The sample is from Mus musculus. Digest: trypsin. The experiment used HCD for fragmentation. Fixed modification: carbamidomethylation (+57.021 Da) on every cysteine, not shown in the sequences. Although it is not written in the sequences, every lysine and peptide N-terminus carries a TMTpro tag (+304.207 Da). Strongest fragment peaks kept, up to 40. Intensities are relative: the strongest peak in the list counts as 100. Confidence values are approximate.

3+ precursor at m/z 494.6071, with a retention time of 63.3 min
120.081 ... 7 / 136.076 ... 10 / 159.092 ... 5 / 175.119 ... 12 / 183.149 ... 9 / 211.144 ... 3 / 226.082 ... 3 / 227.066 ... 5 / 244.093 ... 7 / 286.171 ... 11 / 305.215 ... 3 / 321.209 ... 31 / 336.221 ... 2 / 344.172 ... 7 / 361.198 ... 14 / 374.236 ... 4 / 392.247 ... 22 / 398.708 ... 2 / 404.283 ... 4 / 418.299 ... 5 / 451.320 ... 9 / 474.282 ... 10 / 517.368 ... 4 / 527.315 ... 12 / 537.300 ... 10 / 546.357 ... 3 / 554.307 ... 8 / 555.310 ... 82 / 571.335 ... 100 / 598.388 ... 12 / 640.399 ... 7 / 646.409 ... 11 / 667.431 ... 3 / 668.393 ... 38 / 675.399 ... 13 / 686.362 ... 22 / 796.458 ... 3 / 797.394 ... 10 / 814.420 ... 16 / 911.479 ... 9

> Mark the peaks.
- y1, 175.12
- y2, 361.20
- y3, 474.28
- y4, 571.34
- y4^2, 286.17
- y5, 686.36
- y6, 814.42
- b1, 392.25
- b2, 555.31
- b3, 668.39
- b4, 796.46
- b5, 911.48
- y2-NH3, 344.17
- y4-NH3, 554.31
- y6-NH3, 797.39
- y6-H2O^2, 398.71
- b2-H2O, 537.30
- a2, 527.32
- a3, 640.40
- internal PI-CO, 183.15
- internal PI, 211.14
- internal QD, 244.09
- imm(Y), 136.08
- imm(W), 159.09
- intact tag, 305.22

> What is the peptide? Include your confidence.
SYLQDPIWR
Match confidence: 99%
Alternative assignments: none

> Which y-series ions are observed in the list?
y1, y2, y3, y4, y5 and y6.